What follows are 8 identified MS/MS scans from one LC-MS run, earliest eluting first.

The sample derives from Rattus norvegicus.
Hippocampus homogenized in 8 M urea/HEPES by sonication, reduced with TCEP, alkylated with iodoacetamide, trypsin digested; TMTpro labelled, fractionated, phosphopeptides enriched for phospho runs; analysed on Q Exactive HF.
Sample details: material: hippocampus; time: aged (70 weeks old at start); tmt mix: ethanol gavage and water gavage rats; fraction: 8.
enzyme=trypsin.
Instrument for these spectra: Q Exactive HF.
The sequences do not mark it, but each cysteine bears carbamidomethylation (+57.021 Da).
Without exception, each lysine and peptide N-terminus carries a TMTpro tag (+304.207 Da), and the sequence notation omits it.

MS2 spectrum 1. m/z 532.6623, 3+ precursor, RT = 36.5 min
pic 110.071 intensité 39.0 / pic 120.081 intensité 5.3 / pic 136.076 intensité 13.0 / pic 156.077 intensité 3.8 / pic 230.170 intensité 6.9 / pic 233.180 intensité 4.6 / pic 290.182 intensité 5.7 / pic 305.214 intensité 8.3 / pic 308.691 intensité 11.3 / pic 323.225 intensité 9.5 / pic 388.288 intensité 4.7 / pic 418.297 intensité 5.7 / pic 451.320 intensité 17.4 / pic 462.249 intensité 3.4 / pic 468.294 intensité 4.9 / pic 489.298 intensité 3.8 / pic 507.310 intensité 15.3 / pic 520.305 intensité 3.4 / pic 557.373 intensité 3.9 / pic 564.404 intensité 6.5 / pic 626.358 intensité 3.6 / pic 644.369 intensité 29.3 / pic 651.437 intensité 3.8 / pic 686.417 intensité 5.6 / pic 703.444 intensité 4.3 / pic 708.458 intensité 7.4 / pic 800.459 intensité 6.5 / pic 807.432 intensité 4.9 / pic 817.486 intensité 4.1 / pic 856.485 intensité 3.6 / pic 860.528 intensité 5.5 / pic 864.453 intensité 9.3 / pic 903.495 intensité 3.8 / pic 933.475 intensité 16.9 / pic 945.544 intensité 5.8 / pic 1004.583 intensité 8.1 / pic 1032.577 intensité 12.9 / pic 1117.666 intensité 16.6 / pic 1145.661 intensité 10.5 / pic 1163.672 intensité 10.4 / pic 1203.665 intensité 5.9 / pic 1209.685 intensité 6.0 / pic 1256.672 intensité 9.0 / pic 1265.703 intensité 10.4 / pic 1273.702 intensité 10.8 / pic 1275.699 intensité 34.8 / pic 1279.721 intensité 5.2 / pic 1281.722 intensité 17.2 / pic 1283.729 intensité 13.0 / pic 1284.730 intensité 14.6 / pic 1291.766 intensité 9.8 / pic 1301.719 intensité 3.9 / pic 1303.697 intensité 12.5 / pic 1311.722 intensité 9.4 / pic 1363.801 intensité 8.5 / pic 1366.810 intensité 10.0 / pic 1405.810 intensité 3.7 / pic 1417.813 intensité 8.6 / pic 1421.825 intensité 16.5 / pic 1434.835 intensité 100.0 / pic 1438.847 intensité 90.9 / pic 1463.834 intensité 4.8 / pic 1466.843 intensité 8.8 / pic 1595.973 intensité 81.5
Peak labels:
305.214	intact tag
451.320	y(1)
557.373	b(2)-NH3
564.404	y(2)
651.437	y(3)
686.417	b(3)-NH3
703.444	b(3)
708.458	y(4)
800.459	b(4)-NH3
817.486	b(4)
945.544	b(6)
1004.583	a(7)
1032.577	b(7)
1117.666	a(8)
1145.661	b(8)
1595.973	precursor
Ranked matches:
1) RLENAGSLK, probability 0.85
2) none of these, probability 0.15
Matched intensity: 24%
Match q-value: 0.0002

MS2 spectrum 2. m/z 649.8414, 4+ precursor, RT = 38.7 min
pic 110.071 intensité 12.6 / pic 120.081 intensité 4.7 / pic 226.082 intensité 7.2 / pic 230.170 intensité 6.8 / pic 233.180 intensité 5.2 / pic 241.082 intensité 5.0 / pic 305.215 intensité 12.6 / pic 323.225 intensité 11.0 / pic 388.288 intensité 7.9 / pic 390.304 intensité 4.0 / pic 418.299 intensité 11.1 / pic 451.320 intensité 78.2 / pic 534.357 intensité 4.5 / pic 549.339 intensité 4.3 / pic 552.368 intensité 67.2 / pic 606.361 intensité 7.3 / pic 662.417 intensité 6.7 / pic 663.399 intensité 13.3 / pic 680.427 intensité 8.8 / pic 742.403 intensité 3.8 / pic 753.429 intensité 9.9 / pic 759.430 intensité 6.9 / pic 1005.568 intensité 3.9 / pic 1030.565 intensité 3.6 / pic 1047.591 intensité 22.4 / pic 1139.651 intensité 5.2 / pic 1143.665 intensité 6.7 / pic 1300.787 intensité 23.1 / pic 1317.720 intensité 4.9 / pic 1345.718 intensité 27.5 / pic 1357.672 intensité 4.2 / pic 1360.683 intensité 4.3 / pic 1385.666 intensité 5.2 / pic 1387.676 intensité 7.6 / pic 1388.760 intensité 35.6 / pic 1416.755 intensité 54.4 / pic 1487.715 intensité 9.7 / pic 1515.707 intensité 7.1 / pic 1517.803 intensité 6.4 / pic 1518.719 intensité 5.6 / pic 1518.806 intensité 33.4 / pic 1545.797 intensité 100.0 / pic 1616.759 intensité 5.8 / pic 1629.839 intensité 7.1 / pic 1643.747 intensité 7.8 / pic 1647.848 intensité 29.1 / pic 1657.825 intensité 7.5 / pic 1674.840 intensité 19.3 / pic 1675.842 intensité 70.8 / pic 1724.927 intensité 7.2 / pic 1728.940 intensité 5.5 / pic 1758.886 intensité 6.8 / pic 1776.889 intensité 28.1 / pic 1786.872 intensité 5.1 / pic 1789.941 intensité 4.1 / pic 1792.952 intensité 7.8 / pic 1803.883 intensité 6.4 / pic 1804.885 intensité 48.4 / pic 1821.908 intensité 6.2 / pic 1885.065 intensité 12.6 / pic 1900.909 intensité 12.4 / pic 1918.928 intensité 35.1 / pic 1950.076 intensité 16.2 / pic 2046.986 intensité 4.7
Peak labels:
110.071	immonium H
120.081	immonium F
305.215	intact tag
390.304	a(1)
418.299	b(1)
451.320	y(1)
534.357	y(2)-H2O
549.339	b(2)
552.368	y(2)
606.361	b(3)
662.417	y(3)-H2O
663.399	y(3)-NH3
680.427	y(3)
753.429	b(4)
Ranked matches:
1) IMGFHRPGSGAEEENQTK, probability 0.90
Matched intensity: 24%
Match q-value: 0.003

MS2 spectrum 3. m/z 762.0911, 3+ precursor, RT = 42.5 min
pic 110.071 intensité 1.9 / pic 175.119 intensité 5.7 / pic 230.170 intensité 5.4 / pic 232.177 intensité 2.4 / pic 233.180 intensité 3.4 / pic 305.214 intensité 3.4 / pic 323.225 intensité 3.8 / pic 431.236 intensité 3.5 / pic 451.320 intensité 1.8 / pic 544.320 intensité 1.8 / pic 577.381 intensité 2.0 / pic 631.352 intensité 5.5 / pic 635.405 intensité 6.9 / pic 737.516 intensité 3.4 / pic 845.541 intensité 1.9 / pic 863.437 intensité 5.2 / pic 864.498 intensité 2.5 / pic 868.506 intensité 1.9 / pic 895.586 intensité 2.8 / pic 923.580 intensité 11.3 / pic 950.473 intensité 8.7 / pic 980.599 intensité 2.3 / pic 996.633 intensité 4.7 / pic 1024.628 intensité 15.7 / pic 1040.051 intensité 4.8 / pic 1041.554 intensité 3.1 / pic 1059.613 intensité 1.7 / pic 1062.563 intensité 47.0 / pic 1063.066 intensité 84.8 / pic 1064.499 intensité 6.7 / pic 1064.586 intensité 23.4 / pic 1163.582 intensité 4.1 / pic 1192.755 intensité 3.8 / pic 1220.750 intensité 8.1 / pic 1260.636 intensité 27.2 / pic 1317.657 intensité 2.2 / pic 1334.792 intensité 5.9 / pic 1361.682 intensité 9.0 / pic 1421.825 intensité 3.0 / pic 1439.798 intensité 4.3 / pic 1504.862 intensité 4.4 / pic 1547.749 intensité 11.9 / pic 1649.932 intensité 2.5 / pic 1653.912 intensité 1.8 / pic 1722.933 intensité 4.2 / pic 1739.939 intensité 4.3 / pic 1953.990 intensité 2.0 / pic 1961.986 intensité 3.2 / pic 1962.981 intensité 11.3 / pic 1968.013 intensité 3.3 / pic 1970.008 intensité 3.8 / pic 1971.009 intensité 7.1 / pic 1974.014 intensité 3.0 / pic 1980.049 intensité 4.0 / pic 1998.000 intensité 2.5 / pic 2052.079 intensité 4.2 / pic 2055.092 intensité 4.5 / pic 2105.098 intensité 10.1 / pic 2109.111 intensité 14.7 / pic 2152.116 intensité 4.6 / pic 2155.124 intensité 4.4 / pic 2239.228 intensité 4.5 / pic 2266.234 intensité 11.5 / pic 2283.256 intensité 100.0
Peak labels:
175.119	y(1)
305.214	intact tag
431.236	y(4)
544.320	y(5)
631.352	y(6)
737.516	b(1)
863.437	y(8)
895.586	a(3)
923.580	b(3)
950.473	y(9)
996.633	a(4)
1024.628	b(4)
1163.582	y(11)
1192.755	a(6)
1220.750	b(6)
1260.636	y(12)
1334.792	b(7)
1361.682	y(13)
1421.825	b(8)
1504.862	b(9)-H2O
1547.749	y(15)
1653.912	b(10)
1722.933	b(11)-H2O
Ranked matches:
1) KGETPVNSTMSIGQAR, probability 0.99
Matched intensity: 27%
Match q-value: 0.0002

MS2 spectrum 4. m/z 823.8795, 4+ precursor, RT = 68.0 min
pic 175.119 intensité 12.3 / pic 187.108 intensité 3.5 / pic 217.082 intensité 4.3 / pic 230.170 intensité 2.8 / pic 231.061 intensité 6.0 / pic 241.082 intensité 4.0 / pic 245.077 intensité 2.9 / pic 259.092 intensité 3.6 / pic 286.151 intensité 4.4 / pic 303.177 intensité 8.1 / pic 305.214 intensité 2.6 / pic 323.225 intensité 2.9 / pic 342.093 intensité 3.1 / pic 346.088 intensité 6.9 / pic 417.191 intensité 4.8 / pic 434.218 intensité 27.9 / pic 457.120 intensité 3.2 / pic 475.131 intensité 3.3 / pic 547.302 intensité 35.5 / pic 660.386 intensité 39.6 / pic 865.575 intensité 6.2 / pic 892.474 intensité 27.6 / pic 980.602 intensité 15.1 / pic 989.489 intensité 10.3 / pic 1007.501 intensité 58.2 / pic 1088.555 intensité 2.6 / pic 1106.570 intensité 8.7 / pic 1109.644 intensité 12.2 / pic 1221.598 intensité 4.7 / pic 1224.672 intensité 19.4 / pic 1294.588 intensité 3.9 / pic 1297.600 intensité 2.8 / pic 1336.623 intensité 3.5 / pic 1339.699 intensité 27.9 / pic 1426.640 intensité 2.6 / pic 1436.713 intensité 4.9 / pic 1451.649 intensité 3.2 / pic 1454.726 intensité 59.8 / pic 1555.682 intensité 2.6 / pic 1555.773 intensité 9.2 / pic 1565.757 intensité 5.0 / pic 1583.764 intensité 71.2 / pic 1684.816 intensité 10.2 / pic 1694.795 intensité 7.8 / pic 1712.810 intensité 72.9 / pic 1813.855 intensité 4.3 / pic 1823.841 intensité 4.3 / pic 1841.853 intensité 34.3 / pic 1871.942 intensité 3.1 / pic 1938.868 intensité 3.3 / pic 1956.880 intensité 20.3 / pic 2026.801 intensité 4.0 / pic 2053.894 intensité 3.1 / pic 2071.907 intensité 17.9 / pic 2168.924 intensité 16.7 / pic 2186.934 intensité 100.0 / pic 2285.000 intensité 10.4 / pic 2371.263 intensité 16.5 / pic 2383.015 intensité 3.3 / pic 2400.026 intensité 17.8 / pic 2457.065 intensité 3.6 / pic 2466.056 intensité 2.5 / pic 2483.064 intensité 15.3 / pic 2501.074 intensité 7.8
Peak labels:
175.119	y(1)
217.082	internal DT
231.061	internal DD
241.082	internal EE-H2O
245.077	internal DE
259.092	internal EE
286.151	y(2)-NH3
303.177	y(2)
305.214	intact tag
346.088	internal DDD
417.191	y(3)-NH3
434.218	y(3)
475.131	internal DEDD
547.302	y(4)
660.386	y(5)
865.575	b(2)
892.474	y(7)
980.602	b(3)
989.489	y(8)-H2O
1007.501	y(8)
1088.555	y(9)-H2O
1106.570	y(9)
1109.644	b(4)
1221.598	y(10)
1224.672	b(5)
1336.623	y(11)
1339.699	b(6)
1436.713	b(7)-H2O
1451.649	y(12)
1454.726	b(7)
1555.773	a(8)
1565.757	b(8)-H2O
1583.764	b(8)
1684.816	a(9)
1694.795	b(9)-H2O
1712.810	b(9)
1813.855	a(10)
1823.841	b(10)-H2O
1841.853	b(10)
1938.868	b(11)-H2O
1956.880	b(11)
2053.894	b(12)-H2O
2071.907	b(12)
2168.924	b(13)-H2O
2186.934	b(13)
2383.015	b(15)-H2O
Ranked matches:
1) QKDEDDDEEEDDDVDTMLIMQR, probability 0.99
Matched intensity: 88%
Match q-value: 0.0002

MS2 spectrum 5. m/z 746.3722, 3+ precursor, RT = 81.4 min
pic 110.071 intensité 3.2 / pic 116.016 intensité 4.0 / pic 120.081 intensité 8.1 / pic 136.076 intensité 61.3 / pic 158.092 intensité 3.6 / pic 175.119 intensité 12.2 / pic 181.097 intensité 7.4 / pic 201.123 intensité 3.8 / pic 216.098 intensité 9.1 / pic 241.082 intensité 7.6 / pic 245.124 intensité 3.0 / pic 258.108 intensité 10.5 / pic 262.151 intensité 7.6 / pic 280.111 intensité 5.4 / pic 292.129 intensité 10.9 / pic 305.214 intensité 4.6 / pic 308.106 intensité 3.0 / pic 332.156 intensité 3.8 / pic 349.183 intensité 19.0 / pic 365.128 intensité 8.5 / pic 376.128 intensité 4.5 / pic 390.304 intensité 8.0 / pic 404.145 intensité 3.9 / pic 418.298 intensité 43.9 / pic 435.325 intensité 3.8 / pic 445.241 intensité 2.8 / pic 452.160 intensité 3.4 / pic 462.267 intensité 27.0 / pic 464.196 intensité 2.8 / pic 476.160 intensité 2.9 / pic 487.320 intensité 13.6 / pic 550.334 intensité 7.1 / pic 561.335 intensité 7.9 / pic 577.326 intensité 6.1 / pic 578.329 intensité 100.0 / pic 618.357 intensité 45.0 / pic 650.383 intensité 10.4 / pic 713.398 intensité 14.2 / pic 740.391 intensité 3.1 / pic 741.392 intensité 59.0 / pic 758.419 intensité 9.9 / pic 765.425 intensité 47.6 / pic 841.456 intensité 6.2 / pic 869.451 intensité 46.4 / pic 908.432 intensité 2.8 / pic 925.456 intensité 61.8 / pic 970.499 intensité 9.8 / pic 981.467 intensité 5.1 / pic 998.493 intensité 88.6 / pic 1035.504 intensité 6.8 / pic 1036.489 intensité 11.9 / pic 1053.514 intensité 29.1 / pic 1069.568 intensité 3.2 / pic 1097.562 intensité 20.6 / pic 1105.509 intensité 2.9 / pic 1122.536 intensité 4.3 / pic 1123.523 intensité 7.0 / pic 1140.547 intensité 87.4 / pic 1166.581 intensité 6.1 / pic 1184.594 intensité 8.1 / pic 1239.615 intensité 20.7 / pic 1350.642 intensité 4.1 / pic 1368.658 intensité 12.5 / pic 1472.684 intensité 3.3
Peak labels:
120.081	immonium F
136.076	immonium Y
158.092	y(1)-NH3
175.119	y(1)
201.123	internal LS
216.098	internal SQ
245.124	y(2)-NH3
258.108	internal QE
262.151	y(2)
280.111	internal CF-CO
292.129	internal YQ
305.214	intact tag
308.106	internal CF
332.156	y(3)-NH3
349.183	y(3)
365.128	internal CFG
376.128	internal SQC
390.304	a(1)
418.298	b(1)
445.241	y(4)-NH3
452.160	internal CYQ
462.267	y(4)
464.196	internal CFGV
550.334	a(2)
561.335	y(5)
578.329	b(2)
618.357	y(6)
713.398	a(3)
741.392	b(3)
765.425	y(7)
841.456	a(4)
869.451	b(4)
908.432	y(8)-NH3
925.456	y(8)
970.499	a(5)
981.467	b(5)-NH3
998.493	b(5)
1035.504	y(9)-H2O
1036.489	y(9)-NH3
1053.514	y(9)
1069.568	a(6)
1097.562	b(6)
1122.536	y(10)-H2O
1123.523	y(10)-NH3
1140.547	y(10)
1166.581	b(7)-H2O
1184.594	b(7)
1239.615	y(11)
1350.642	y(12)-H2O
1368.658	y(12)
1472.684	b(9)
Ranked matches:
1) ICYQEVSQCFGVLSSR, probability 0.99
Matched intensity: 93%
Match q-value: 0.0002

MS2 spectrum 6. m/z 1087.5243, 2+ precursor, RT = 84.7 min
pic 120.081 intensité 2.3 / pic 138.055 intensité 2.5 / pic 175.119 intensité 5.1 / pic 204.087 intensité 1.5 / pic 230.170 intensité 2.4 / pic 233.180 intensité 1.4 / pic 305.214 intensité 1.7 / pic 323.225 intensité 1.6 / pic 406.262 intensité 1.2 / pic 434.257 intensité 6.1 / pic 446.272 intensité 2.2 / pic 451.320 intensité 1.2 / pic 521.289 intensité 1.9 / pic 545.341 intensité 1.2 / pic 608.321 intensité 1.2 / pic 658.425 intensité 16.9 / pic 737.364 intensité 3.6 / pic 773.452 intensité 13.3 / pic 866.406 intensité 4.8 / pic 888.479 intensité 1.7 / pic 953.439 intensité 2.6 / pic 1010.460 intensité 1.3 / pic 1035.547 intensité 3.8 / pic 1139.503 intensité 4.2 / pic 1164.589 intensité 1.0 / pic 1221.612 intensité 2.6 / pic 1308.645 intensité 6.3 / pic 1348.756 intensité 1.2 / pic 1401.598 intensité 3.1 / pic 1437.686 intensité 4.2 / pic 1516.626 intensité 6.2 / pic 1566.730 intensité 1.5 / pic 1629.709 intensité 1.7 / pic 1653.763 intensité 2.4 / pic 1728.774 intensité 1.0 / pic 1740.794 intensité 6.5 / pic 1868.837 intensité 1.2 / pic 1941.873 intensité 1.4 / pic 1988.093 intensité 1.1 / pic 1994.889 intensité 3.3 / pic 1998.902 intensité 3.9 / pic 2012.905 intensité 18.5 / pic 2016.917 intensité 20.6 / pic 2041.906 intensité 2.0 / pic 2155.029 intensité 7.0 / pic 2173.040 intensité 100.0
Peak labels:
120.081	immonium F
175.119	y(1)
305.214	intact tag
406.262	a(1)
434.257	b(1)
446.272	y(4)
521.289	b(2)
545.341	y(5)
608.321	b(3)
658.425	y(6)
737.364	b(4)
773.452	y(7)
866.406	b(5)
888.479	y(8)
953.439	b(6)
1010.460	b(7)
1035.547	y(9)
1139.503	b(8)
1164.589	y(10)
1221.612	y(11)
1308.645	y(12)
1401.598	b(10)
1437.686	y(13)
1516.626	b(11)
1566.730	y(14)
1629.709	b(12)
1653.763	y(15)
1728.774	b(13)
1740.794	y(16)
1868.837	b(15)-H2O
Ranked matches:
1) ESSEESGEFDDLVSALR, probability 0.99
Matched intensity: 40%
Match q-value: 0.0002

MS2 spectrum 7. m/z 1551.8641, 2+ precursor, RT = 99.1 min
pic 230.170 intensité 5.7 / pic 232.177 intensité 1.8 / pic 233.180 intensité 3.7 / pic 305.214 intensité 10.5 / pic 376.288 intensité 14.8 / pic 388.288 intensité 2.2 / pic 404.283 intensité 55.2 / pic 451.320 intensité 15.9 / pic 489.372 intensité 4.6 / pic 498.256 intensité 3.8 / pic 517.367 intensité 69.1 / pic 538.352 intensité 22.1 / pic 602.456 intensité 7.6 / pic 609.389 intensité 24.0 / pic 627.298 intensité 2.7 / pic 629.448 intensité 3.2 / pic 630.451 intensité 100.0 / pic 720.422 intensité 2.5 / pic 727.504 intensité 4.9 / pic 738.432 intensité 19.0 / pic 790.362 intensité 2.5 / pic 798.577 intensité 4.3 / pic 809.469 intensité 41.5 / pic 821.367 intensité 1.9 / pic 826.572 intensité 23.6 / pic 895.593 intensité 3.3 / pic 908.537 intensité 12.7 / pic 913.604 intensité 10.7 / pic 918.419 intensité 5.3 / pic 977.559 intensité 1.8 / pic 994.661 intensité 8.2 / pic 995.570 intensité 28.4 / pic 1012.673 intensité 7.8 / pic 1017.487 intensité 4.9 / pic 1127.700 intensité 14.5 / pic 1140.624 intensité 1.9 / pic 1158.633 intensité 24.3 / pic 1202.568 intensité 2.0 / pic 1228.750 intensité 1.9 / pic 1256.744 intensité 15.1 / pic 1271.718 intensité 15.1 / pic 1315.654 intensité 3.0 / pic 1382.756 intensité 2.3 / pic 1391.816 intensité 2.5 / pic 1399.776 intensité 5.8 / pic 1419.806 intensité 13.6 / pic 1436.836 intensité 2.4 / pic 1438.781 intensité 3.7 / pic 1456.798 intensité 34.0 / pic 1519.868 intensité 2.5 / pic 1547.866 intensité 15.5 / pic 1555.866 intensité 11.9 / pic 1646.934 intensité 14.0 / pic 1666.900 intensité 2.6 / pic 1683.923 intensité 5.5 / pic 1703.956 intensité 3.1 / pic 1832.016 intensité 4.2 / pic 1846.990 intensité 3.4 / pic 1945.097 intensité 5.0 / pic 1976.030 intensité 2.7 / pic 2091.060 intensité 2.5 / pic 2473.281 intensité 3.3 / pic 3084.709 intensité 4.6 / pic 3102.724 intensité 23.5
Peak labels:
305.214	intact tag
376.288	a(1)
404.283	b(1)
451.320	y(1)
489.372	a(2)
498.256	internal PVSVD
517.367	b(2)
538.352	y(2)
602.456	a(3)
609.389	y(3)
627.298	internal PVSVDE
630.451	b(3)
720.422	y(4)-H2O
727.504	b(4)
738.432	y(4)
798.577	a(5)
809.469	y(5)
826.572	b(5)
895.593	b(6)-H2O
908.537	y(6)
913.604	b(6)
977.559	y(7)-H2O
994.661	b(7)-H2O
995.570	y(7)
1012.673	b(7)
1127.700	b(8)
1140.624	y(8)-H2O
1158.633	y(8)
1228.750	a(9)
1256.744	b(9)
1271.718	y(9)
1382.756	y(10)-NH3
1391.816	a(10)
1399.776	y(10)
1419.806	b(10)
1438.781	y(11)-H2O
1456.798	y(11)
1519.868	a(11)
1547.866	b(11)
1555.866	y(12)
1646.934	b(12)
1666.900	y(13)-NH3
1683.923	y(13)
1703.956	b(13)
1832.016	b(14)
1846.990	y(14)
1945.097	b(15)
1976.030	y(15)
2091.060	y(16)
2473.281	y(20)
3102.724	precursor
Ranked matches:
1) VILPVSVDEYQVGQLYSVAEASK, probability 0.99
Matched intensity: 94%
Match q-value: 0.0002

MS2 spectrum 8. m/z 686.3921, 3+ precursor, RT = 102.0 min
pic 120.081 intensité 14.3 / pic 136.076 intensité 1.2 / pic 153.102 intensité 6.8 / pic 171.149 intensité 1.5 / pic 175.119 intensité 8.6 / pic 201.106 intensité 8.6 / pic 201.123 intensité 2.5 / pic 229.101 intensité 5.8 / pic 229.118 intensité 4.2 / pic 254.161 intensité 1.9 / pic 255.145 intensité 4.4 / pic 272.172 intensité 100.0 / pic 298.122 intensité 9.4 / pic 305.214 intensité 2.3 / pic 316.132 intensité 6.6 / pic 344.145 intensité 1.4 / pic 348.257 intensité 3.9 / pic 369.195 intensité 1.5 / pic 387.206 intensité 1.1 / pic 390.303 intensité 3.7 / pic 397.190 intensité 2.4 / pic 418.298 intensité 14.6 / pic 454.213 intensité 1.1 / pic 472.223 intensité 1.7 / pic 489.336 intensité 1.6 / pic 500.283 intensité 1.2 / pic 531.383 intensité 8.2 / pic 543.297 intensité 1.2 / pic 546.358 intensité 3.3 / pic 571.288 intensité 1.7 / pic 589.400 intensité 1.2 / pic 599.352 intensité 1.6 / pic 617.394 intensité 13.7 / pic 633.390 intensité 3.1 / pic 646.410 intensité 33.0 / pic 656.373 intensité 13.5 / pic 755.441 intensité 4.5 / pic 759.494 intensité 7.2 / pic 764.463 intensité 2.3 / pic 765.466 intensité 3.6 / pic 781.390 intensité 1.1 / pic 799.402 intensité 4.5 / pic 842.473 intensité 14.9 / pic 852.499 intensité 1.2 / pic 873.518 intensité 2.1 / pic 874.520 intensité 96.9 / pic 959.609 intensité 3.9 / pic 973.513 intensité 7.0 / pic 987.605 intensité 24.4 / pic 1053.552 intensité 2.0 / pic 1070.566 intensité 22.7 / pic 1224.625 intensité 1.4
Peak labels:
175.119	y(1)
201.106	internal PM-CO
201.123	internal LD-CO
229.101	internal PM
229.118	internal LD
254.161	y(2)-H2O
255.145	y(2)-NH3
272.172	y(2)
298.122	internal PMS-H2O
305.214	intact tag
316.132	internal PMS
344.145	internal DID
390.303	a(1)
418.298	b(1)
472.223	internal PMSVG
500.283	y(4)
531.383	b(2)
571.288	internal PMSVGV
599.352	y(5)
646.410	b(3)
656.373	y(6)
755.441	y(7)
759.494	b(4)
842.473	y(8)
874.520	b(5)
959.609	a(6)
973.513	y(9)
987.605	b(6)
1070.566	y(10)
Ranked matches:
1) ILDIDIPMSVGVIDPR, probability 0.99
Matched intensity: 85%
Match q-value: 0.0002